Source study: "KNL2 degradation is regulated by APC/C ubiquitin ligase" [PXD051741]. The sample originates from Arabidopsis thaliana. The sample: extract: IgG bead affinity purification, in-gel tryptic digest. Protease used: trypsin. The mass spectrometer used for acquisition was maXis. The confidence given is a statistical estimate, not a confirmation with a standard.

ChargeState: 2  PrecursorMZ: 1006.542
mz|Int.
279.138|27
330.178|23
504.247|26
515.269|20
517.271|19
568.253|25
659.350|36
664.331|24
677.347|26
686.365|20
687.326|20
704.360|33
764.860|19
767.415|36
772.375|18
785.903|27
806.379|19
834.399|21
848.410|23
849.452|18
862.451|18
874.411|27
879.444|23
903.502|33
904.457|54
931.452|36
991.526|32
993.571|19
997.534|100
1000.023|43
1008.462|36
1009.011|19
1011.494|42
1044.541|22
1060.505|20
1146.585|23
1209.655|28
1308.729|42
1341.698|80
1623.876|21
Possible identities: {"EFLNTVVTDIIHLQNQK": "highly likely, 90%"}
Formula: C90H146N24O28
Theoretical neutral mass: 2011.0738 Da
Explained intensity: 29%
Backbone bonds with an ion: 7 of 16
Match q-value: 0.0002
Measured neutral mass: 2011.069 Da
Order not fixed by the main ion series: E1-N4, T5-V6, T8-D9, H12-L13, N15-K17
Ion assignments: {"y(4)+": 517.271, "y(6)+": 767.415, "y(8)+": 993.571, "y(10)+": 1209.655, "y(11)+": 1308.729, "b(4)+": 504.247, "b(6)+": 704.360, "b(14)+": 1623.876, "b(6)-NH3+": 687.326, "p-H2O++": 997.534}